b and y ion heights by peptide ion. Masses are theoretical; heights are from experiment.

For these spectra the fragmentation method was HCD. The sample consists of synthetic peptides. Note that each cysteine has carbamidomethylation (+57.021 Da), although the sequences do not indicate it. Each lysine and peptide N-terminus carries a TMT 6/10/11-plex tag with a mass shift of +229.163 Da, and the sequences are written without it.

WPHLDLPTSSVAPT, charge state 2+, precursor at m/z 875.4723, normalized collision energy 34
> 120.0655   0.01 y1
> 217.1183   1.00 y2
> 288.1554   0.17 y3
> 416.2495   0.19 b1
> 544.8082   0.18 b7(2+)
> 595.3320   0.18 b8(2+)
> 638.8480   0.10 b9(2+)
> 650.3612   0.13 b3
> 682.3640   0.13 b10(2+)
> 731.8983   0.04 b11(2+)
> 759.3883   0.01 y8
> 763.4453   0.10 b4
> 767.4168   0.10 b12(2+)
> 878.4722   0.42 b5
> 991.5563   0.56 b6
> 1189.6567   0.02 b8
> 1276.6887   0.01 b9
> 1363.7208   0.04 b10
> 1462.7892   0.05 b11
> 1533.8263   0.11 b12

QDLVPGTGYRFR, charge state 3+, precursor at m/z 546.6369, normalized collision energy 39
> 120.0811   0.02 immonium F
> 175.1190   0.18 y1
> 322.1874   0.06 y2
> 349.6903   0.02 y5(2+)
> 358.2288   0.10 b1
> 400.2141   0.03 y6(2+)
> 428.7249   0.01 y7(2+)
> 473.2557   1.00 b2
> 477.2512   0.64 y8(2+)
> 526.7855   0.06 y9(2+)
> 583.3275   0.14 y10(2+)
> 586.3398   0.75 b3
> 640.8409   0.06 y11(2+)
> 641.3518   0.06 y4
> 658.8616   0.05 b10(2+)
> 685.4082   0.29 b4
> 698.3733   0.03 y5
> 732.3959   0.04 b11(2+)
> 799.4210   0.03 y6
> 856.4424   0.04 y7
> 953.4952   0.21 y8
> 1052.5636   0.01 y9

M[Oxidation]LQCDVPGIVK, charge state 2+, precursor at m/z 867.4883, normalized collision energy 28
> 376.2757   0.45 y1
> 377.2056   0.13 b1
> 475.3441   0.25 y2
> 490.2897   0.05 b2
> 588.4282   0.04 y3
> 618.3483   0.05 b3
> 645.4497   0.07 y4
> 742.5024   1.00 y5
> 841.5709   0.37 y6
> 893.4058   0.19 b5
> 956.5978   0.08 y7
> 992.4742   0.13 b6
> 1116.6284   0.11 y8
> 1146.5485   0.02 b8
> 1244.6870   0.07 y9
> 1259.6326   0.03 b9
> 1357.7711   0.08 y10

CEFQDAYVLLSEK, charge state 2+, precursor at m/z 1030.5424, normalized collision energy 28
> 376.2757   0.61 y1
> 390.2009   0.21 b1
> 505.3183   0.22 y2
> 519.2435   0.36 b2
> 592.3503   0.64 y3
> 666.3119   0.21 b3
> 705.4344   0.37 y4
> 794.3704   0.23 b4
> 818.5185   0.47 y5
> 909.3974   1.00 b5
> 917.5869   0.26 y6
> 980.4345   0.24 b6
> 1080.6503   0.17 y7
> 1143.4978   0.25 b7
> 1151.6874   0.54 y8
> 1242.5663   0.28 b8
> 1266.7142   0.10 y9
> 1355.6503   0.19 b9
> 1394.7728   0.08 y10
> 1468.7344   0.14 b10
> 1541.8413   0.07 y11
> 1555.7664   0.04 b11
> 1670.8839   0.04 y12
> 1684.8090   0.04 b12

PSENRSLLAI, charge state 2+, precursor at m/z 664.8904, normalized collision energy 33
> 132.1019   0.06 y1
> 203.1390   0.17 y2
> 316.2231   0.02 y3
> 407.2245   0.18 b5(2+)
> 414.2550   0.05 b2
> 450.7405   0.10 b6(2+)
> 507.2825   0.22 b7(2+)
> 543.2976   0.30 b3
> 563.8245   0.68 b8(2+)
> 599.3431   1.00 b9(2+)
> 672.4403   0.02 y6
> 786.4832   0.25 y7
> 915.5258   0.04 y8
> 1002.5579   0.07 y9
> 1013.5577   0.04 b7
> 1126.6418   0.05 b8

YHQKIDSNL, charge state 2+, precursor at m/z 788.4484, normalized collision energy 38
> 246.1448   0.03 y2
> 393.2336   0.33 b1
> 508.3081   0.30 b4(2+)
> 530.2924   0.14 b2
> 564.8502   0.16 b5(2+)
> 592.3353   0.05 y8(2+)
> 622.3636   1.00 b6(2+)
> 658.3510   0.13 b3
> 665.8796   0.05 b7(2+)
> 722.9011   0.33 b8(2+)
> 918.5458   0.13 y6
> 1046.6044   0.09 y7
> 1183.6632   0.14 y8

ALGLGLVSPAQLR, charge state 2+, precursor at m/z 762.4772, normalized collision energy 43
> 175.1190   0.55 y1
> 288.2030   0.10 y2
> 301.2073   1.00 b1
> 414.2914   0.32 b2
> 416.2616   0.04 y3
> 471.3128   0.42 b3
> 487.2987   0.02 y4
> 527.3244   0.01 y10(2+)
> 641.4184   0.43 b5
> 671.3835   0.10 y6
> 754.5024   0.30 b6
> 770.4519   0.06 y7
> 853.5709   0.12 b7
> 883.5359   0.03 y8
> 1053.6415   0.03 y10
> 1108.6927   0.01 b10
> 1110.6630   0.12 y11
> 1223.7471   0.08 y12
> 1349.8354   0.02 b12

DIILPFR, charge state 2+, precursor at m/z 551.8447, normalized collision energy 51
> 175.1190   0.50 y1
> 322.1874   0.03 y2
> 345.1971   1.00 b1
> 419.2401   0.14 y3
> 458.2812   0.82 b2
> 532.3242   0.05 y4
> 571.3653   0.40 b3
> 645.4083   0.02 y5
> 684.4493   0.06 b4
> 758.4923   0.08 y6

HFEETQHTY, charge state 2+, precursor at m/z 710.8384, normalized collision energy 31
> 367.2291   0.12 b1
> 420.1878   0.18 y3
> 501.2481   0.13 b6(2+)
> 569.7776   0.42 b7(2+)
> 620.3014   0.46 b8(2+)
> 643.3401   0.11 b3
> 772.3827   0.16 b4
> 873.4304   0.23 b5
> 1001.4890   1.00 b6

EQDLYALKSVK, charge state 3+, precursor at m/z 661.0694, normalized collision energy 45
> 359.2128   0.34 b1
> 376.2757   0.38 y1
> 475.3441   0.14 y2
> 487.2714   0.16 b2
> 516.8627   0.04 y5(2+)
> 552.3813   0.04 y6(2+)
> 562.3762   0.30 y3
> 602.2983   1.00 b3
> 633.9129   0.03 y7(2+)
> 690.4550   0.05 y8(2+)
> 710.4160   0.04 b8(2+)
> 715.3824   0.34 b4
> 753.9321   0.03 b9(2+)
> 811.9977   0.01 y10(2+)
> 878.4457   0.29 b5
> 919.6341   0.05 y4
> 949.4828   0.24 b6
> 1032.7181   0.03 y5
> 1062.5669   0.10 b7
> 1103.7552   0.04 y6
> 1266.8186   0.02 y7